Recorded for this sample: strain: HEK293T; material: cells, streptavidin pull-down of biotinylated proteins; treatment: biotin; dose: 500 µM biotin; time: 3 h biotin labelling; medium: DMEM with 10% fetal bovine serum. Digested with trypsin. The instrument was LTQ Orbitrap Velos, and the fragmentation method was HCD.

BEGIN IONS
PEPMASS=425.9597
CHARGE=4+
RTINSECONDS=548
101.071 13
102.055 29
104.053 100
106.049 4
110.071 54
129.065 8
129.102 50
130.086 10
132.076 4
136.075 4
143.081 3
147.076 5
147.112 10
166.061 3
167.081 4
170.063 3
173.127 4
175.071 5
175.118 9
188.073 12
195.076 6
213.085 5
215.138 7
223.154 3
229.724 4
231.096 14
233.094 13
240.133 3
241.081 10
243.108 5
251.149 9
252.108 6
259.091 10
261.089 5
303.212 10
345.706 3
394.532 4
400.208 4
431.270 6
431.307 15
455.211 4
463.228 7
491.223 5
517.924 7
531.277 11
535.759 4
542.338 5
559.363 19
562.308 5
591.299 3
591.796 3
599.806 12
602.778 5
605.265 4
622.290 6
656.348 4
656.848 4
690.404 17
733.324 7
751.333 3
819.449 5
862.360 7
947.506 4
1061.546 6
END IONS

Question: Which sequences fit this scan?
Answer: MEELHNQEMQKRK, probability 99%

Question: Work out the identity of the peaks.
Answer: 101.071 = imm Q | 102.055 = imm E | 104.053 = imm M | 110.071 = imm H | 129.102 = y1-H2O+ | 130.086 = y1-NH3+ | 147.112 = y1+ | 223.154 = internal LH-CO | 231.096 = internal EE-CO | 233.094 = a2+ | 241.081 = internal EE-H2O | 243.108 = internal NQ | 251.149 = internal LH | 252.108 = internal HN | 259.091 = internal EE | 261.089 = b2+ | 303.212 = y2+ | 345.706 = y5++ | 400.208 = y9+++ | 431.307 = y3+ | 531.277 = y8++ | 542.338 = y4-NH3+ | 559.363 = y4+ | 591.299 = y9-NH3++ | 591.796 = y9-NH3++ isotope | 599.806 = y9++ | 656.348 = y10++ | 656.848 = y10++ isotope | 690.404 = y5+ | 819.449 = y6+ | 947.506 = y7+ | 1061.546 = y8+

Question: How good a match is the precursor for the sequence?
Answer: -2.2 ppm, based on a calculated m/z of 425.9606.

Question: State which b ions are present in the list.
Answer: b2.

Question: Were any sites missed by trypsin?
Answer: Cleavage did not occur after K11 and R12; the total is 2.